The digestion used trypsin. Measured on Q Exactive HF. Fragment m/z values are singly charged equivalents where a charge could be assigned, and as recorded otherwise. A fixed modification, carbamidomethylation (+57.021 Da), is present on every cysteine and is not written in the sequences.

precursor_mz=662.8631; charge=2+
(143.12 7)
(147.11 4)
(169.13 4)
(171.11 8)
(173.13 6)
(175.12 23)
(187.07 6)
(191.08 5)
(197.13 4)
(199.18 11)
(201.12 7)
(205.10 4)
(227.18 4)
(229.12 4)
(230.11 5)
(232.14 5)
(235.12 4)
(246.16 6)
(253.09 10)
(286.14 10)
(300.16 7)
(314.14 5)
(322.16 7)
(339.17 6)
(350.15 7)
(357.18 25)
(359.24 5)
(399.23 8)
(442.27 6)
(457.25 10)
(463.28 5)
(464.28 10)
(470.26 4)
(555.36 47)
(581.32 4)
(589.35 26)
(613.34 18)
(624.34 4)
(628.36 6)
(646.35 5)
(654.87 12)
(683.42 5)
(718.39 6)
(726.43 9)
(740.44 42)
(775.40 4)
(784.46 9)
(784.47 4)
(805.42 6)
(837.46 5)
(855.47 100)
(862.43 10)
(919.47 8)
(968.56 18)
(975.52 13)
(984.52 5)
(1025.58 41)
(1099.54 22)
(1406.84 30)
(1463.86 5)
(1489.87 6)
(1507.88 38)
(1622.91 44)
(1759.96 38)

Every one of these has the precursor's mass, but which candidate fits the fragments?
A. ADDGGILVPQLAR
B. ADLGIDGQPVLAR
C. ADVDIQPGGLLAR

Choice B (ADLGIDGQPVLAR). Matches among the b and y ions: 5 for A, 13 for B and 6 for C.

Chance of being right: 99%
Assigned peaks: 855.47 -> y8, 555.36 -> y5, 740.44 -> y7, 1025.58 -> y10, 357.18 -> b4, 175.12 -> y1, 968.56 -> y9, 286.14 -> int DLG, 171.11 -> int LG, 399.23 -> int DLGI, 201.12 -> int DL-CO, 300.16 -> b3, 143.12 -> int LG-CO, 246.16 -> y2, 442.27 -> a5, 187.07 -> b2, 339.17 -> b4-H2O, 359.24 -> y3, 683.42 -> y6, 837.46 -> y8-H2O, 197.13 -> int PV, 229.12 -> int DL, 470.26 -> b5, 169.13 -> int PV-CO